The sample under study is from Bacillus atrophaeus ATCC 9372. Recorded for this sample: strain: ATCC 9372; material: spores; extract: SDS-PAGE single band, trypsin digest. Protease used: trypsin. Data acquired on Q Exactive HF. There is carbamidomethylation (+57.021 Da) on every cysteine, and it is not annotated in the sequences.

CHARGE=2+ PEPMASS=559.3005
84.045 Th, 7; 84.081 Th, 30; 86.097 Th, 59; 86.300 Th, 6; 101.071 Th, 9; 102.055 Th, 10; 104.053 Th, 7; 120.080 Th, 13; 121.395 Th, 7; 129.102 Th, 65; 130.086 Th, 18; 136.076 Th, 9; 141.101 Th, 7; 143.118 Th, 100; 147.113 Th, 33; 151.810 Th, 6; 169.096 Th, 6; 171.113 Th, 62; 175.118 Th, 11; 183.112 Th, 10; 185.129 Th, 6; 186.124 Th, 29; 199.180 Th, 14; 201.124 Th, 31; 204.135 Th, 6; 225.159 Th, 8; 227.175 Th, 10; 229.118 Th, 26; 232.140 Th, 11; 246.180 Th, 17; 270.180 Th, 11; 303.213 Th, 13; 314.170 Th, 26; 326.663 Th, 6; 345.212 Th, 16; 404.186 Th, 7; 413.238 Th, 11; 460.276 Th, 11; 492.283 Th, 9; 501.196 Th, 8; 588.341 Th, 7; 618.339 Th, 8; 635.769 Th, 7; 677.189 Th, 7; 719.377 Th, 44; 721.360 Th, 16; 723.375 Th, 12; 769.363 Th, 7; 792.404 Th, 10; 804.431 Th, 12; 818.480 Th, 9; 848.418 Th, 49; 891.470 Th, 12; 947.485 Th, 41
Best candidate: AVVEMQEALK
Estimated probability: 99%
Could also be: none in contention
Mods: none | Elemental formula: C48H84N12O16S | Calculated mass: 1116.5849 Da | Precursor mass error: +1.4 ppm | Explained intensity: 65% | Cleavages seen: 5 of 9 | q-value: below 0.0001 | From protein: UDP-N-acetylglucosamine--N-acetylmuramyl-(pentapeptide) pyrophosphoryl-undecaprenol N-acetylglucosamine transferase (murG, A0ABM5LW61) | Protein positions: 204-213 | Taxon: Bacillus atrophaeus | Observed mass: 1116.586 Da | Order taken from the database: A1-V2, M5-Q6, E7-L9
What each peak is: {"imm. E-H2O": 84.045, "imm. K-NH3": 84.081, "imm. L/I": 86.097, "imm. Q": 101.071, "imm. E": 102.055, "imm. M": 104.053, "y1-H2O": 129.102, "y1-NH3": 130.086, "a2": 143.118, "y1": 147.113, "b2": 171.113, "internal AL": 185.129, "internal VE-CO": 201.124, "internal VE": 229.118, "b3": 270.180, "internal EAL": 314.170, "y4": 460.276, "y6": 719.377, "y7": 848.418, "y8": 947.485}